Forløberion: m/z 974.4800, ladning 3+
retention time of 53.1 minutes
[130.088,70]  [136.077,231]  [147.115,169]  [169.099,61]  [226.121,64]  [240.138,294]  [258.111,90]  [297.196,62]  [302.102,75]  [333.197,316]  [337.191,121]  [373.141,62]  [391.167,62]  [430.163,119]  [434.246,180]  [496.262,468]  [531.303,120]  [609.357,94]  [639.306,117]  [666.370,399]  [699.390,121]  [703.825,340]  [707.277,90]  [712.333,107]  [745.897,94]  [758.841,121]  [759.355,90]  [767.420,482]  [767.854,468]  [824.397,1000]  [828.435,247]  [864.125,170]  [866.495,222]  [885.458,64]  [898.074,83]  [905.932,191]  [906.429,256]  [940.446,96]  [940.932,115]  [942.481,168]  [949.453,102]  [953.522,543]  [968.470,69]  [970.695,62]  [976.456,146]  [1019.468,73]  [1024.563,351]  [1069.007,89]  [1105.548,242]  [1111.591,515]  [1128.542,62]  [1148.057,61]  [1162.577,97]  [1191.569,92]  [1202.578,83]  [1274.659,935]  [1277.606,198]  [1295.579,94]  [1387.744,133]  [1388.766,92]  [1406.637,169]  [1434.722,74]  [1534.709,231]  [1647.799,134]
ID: APAPPPPAEGGYGDEQIYSASVTGLYWK - low, 55%; or PAAPPPPAEGGYGDEQIYSASVTGLYWK - low, 45%
Labelled peaks (top candidate):
- y1, 147.115
- y2, 333.197
- y3, 496.262
- y5, 666.370
- y6, 767.420
- y7, 866.495
- y8, 953.522
- y9, 1024.563
- y10, 1111.591
- y11, 1274.659
- y12, 1387.744
- b2, 169.099
- b3, 240.138
- b4, 337.191
- b5, 434.246
- b6, 531.303
- b8, 699.390
- b9, 828.435
- b10, 885.458
- b11, 942.481
- b12, 1105.548
- b13, 1162.577
- b14, 1277.606
- b15, 1406.637
- b16, 1534.709
- b17, 1647.799
- y1-NH3, 130.088
- int EQ, 258.111
- int GDE, 302.102
- int DEQ, 373.141
- int GDEQ, 430.163
- imm(Y), 136.077

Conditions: Source species: Homo sapiens. Proteins were digested with trypsin. Dissociation method: HCD.